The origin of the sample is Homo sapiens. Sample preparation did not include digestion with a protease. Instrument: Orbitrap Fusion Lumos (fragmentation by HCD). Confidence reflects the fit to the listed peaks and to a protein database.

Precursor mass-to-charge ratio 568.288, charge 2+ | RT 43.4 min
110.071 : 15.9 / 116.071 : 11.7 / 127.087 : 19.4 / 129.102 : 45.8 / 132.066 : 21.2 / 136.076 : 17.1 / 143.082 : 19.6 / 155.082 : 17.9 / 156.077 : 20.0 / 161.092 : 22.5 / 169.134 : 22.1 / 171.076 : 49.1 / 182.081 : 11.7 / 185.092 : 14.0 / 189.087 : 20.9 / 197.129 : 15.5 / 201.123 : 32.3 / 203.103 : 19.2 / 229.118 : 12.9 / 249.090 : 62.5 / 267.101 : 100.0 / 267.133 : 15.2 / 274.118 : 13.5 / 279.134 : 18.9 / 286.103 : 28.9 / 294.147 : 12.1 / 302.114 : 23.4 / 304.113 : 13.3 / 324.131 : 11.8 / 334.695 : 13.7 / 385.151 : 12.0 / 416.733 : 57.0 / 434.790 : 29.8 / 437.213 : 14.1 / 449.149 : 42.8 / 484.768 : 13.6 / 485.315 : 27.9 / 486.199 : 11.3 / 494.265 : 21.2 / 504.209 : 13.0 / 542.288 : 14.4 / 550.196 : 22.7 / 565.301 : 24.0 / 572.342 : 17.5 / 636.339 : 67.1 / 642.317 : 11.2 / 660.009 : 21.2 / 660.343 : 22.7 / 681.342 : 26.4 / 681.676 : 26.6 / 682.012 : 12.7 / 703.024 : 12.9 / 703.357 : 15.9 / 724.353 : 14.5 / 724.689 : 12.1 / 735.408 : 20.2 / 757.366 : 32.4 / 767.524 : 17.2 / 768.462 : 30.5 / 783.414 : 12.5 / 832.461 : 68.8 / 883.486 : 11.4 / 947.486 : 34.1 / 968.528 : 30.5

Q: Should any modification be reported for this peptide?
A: Yes, this peptide carries oxidation on M10.

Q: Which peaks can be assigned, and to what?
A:
294.147,y2+
494.265,y4+
565.301,y5+
636.339,y6+
735.408,y7+
832.461,y8+
416.733,y8++
947.486,y9+
189.087,b2+
304.113,b3+
129.102,y1-H2O+
572.342,y6-CH4SO+
768.462,y8-CH4SO+
883.486,y9-CH4SO+
171.076,b2-H2O+
286.103,b3-H2O+
161.092,a2+

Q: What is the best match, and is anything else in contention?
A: STDPVAASIM[+15.9949]K (prob. 99%)

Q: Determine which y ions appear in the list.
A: y2, y4, y5, y6, y7, y8 and y9.

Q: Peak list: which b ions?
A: b2 and b3.

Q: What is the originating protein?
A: UBX domain-containing protein 6 (UBXN6, Q9BZV1), residues 150 to 160.